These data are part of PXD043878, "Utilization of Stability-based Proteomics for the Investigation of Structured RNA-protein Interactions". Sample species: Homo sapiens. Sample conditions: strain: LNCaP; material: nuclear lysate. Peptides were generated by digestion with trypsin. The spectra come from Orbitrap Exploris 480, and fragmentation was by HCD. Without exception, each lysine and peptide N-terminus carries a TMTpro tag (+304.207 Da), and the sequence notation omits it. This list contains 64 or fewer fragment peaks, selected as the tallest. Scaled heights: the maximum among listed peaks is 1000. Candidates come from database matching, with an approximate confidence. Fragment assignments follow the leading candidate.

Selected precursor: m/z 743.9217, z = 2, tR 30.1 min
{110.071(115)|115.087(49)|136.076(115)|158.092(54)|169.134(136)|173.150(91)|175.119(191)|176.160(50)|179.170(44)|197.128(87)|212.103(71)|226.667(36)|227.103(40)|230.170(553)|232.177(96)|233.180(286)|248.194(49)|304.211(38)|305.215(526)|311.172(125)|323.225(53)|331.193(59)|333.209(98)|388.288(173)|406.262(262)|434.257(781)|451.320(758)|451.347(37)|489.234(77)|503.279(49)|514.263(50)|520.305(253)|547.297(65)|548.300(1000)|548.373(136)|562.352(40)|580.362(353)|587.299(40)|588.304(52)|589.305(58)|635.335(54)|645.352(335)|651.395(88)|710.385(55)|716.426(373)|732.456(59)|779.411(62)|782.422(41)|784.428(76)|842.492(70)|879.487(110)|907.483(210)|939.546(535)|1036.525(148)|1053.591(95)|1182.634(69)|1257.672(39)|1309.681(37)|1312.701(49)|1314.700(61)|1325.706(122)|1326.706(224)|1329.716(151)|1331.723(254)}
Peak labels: 451.32 is y1 +K, 580.36 is y2 +E, 842.49 is y4 +VY, 939.55 is y5 +P, 1053.59 is y6 +N, 434.26 is b1 +E, 548.30 is b2 +N, 645.35 is b3 +P, 907.48 is b5 +VY, 1036.53 is b6 +E, 562.35 is y2-H2O, 406.26 is a1, 520.31 is a2, 879.49 is a5, 169.13 is int(PV-CO), 197.13 is int(PV), 212.10 is int(NP), 311.17 is int(NPV), 489.23 is int(PVYE), 136.08 is Y immonium, 305.22 is tag ion
Ranking:
  ENPVYEK (confidence 95%)
PTMs: only the fixed ones
Formula: C55[13C]14H109N11[15N]4O20
Calculated monoisotopic mass: 1485.8324 Da
Error: -2.4 ppm
Share of listed intensity explained: 58%
Observed mass: 1485.829 Da
Residues whose order the peaks leave open: V4-Y5